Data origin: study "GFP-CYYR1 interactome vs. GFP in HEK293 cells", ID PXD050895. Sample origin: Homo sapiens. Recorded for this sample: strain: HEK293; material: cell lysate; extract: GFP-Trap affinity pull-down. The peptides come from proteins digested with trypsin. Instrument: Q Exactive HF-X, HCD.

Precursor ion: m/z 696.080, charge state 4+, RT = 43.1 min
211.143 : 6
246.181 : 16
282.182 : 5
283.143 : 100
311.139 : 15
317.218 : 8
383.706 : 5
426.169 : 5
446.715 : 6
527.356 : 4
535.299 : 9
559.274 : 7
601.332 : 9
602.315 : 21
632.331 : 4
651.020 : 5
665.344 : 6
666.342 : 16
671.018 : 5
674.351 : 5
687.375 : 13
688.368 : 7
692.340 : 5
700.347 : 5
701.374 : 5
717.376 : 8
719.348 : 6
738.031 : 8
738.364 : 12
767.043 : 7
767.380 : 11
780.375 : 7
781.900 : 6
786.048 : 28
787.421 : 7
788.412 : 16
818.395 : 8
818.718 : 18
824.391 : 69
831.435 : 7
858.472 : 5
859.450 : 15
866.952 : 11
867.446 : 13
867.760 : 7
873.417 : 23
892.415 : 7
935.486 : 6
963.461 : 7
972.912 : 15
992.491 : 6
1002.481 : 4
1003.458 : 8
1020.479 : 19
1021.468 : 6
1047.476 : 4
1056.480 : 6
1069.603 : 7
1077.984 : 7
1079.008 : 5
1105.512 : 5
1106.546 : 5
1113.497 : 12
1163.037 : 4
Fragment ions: a2 (283.143), y23 3+ (824.391), y22 3+ (786.048), y24 3+ (873.417), y2 (246.181), b2 (311.139), y15 2+ 13C (867.446), y20 3+ 13C (738.364), y21 3+ 13C (767.380), y15 2+ (866.952), y3 (317.218), y12 2+ (717.376), y20 3+ (738.031), y21 3+ (767.043), y14 2+ (831.435), y13 2+ (781.900), y16 2+ (935.486), y17 2+ (992.491), internal PL (211.143), y20 2+ (1106.546), b3 (426.169), internal PLA (282.182), y5 (527.356)
Sequence: YFDGSGGNNHAVEHYRETGYPLAVK
Confidence: confident
Modified residues: none
Backbone bonds with an ion: 14 of 24
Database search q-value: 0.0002
Protein match: Ubiquitin carboxyl-terminal hydrolase 5 (USP5, P45974)
Observed mass: 2780.291 Da